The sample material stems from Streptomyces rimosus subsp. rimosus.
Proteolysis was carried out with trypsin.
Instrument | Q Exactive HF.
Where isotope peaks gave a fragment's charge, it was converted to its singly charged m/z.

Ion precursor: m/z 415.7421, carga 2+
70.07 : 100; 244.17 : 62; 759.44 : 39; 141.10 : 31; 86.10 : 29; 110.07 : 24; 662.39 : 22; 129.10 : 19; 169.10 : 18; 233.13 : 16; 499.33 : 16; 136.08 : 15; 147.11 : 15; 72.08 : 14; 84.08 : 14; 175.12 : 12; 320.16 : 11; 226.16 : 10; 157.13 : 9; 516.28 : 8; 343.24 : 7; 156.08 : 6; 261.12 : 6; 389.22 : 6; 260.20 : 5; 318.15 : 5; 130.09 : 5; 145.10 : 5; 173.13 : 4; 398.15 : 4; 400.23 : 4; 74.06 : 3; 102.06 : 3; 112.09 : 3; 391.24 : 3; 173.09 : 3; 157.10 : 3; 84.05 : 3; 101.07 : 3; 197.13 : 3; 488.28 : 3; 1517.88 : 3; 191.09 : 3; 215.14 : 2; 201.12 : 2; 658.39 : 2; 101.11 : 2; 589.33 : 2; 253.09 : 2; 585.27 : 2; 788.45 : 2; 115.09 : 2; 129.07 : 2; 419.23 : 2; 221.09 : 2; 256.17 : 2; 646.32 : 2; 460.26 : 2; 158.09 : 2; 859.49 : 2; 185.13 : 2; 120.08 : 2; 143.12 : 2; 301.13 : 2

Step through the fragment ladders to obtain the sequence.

The precursor has m/z 415.7421 and charge 2+, which gives a neutral mass of 829.470 Da.

y ions read from the C-terminal end; the starting point is water plus a proton (19.018):
y1 147.11: +128.09 = K
y2 244.17: +97.06 = P
y3 343.24: +99.07 = V
y(n) 499.33: +156.09 = a gap that may be R, or G + V (this step gives no order)
y(n) 662.39: +163.06 = Y
y(n) 759.44: +97.05 = P
What is left from the last y ion to MH+: 71.04 = A

Combined: APY<156.09>VPK. These steps give only the mass of each gap.

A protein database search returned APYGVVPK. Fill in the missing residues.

156.09 = GV (calculated 156.090)
Its calculated mass is 829.470 Da, and the precursor gives 829.470.

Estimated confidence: 0.99
Peak assignments:
imm. P 70.07
imm. V 72.08
imm. K-NH3 84.08
imm. K 101.11
y1-H2O 129.10
y1-NH3 130.09
imm. Y 136.08
a2 141.10
y1 147.11
int GV 157.10
b2 169.10
int VP 197.13
int YG 221.09
y2-H2O 226.16
int PY-CO 233.13
y2 244.17
int GVV 256.17
int PY 261.12
int PYG 318.15
int YGV 320.16
y3 343.24
int YGVV 419.23
y5 499.33
int PYGVV 516.28
y6 662.39
y7 759.44